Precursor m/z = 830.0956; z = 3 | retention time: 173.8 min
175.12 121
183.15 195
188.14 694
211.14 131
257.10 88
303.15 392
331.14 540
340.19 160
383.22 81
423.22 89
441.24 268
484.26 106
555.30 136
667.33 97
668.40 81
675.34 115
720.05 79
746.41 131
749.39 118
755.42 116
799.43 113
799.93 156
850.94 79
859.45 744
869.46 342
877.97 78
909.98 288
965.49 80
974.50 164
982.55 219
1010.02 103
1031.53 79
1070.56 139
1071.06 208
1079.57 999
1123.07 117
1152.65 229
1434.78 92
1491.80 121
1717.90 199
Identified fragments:
175.12	y1
183.15	int(PI-CO)
211.14	int(PI)
303.15	a2
331.14	b2
340.19	int(PIE)
383.22	y3
441.24	int(PIET)
484.26	y4
555.30	y5
667.33	int(PIETPE)
720.05	y21^3+
746.41	y15^2+
755.42	y7
850.94	y17-NH3^2+
859.45	y17^2+
869.46	y8
909.98	y18^2+
965.49	y19-H2O^2+
974.50	y19^2+
982.55	y9
1070.56	y21-H2O^2+
1071.06	y21-NH3^2+
1079.57	y21^2+
1152.65	y11
1434.78	y14
1491.80	y15
1717.90	y17
Peptide: (+57.02)-LC(+57.02)PIETPEGPNAGLINSLATHAR
Assignment confidence: likely, 80%
Other contenders: none close

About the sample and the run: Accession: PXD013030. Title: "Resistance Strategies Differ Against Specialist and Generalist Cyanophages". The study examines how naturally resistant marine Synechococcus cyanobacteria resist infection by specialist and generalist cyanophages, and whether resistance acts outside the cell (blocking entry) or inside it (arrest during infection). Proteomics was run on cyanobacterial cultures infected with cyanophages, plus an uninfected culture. Enzyme used for proteolysis: trypsin. Peptides were fragmented with HCD and the spectra were recorded on Q Exactive.